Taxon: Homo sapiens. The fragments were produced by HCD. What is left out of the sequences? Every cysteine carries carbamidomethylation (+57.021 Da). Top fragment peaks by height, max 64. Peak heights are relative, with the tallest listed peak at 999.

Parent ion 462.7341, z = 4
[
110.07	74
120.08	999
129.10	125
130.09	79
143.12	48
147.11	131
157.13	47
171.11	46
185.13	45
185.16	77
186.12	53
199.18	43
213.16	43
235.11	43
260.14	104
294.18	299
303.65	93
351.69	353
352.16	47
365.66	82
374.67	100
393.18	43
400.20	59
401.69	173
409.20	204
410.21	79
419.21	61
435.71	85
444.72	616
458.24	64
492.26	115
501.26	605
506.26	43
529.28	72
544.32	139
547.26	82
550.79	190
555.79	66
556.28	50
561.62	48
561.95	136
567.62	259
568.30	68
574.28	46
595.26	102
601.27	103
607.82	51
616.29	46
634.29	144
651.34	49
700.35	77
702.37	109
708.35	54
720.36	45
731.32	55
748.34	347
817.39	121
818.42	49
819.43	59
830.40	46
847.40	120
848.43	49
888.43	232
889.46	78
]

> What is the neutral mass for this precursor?
With 1.00728 as the proton mass, (m/z − 1.00728) × 4 = 1846.907 Da.

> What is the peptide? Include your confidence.
FDRQSNVIADHRDFK (prob. 99%)

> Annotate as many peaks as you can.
{"147.11": "y1", "294.18": "y2", "702.37": "y5", "351.69": "y5++", "817.39": "y6", "409.20": "y6++", "888.43": "y7", "444.72": "y7++", "501.26": "y8++", "550.79": "y9++", "607.82": "y10++", "529.28": "y13+++", "567.62": "y14+++", "419.21": "b3", "547.26": "b4", "634.29": "b5", "748.34": "b6", "374.67": "b6++", "847.40": "b7", "720.36": "b12++", "129.10": "y1-H2O", "130.09": "y1-NH3", "400.20": "y6-H2O++", "435.71": "y7-H2O++", "492.26": "y8-H2O++", "616.29": "b5-H2O", "365.66": "b6-H2O++", "235.11": "a2", "157.13": "internal-IA-CO", "185.13": "internal-IA", "185.16": "internal-VI-CO", "213.16": "internal-VI", "110.07": "imm(H)", "120.08": "imm(F)"}

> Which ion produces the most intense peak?
The peak at m/z 120.08 comes from imm(F), that is, the immonium ion of phenylalanine.

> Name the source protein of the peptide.
YLP motif-containing protein 1 (YLPM1, P49750), residues 1696 to 1710.

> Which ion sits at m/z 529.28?
Assignment for m/z 529.28: y13+++, i.e. the last 13 residues (RQSNVIADHRDFK), charge 3+.

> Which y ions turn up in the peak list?
y1, y2, y5, y6, y7, y8, y9, y10, y13 and y14.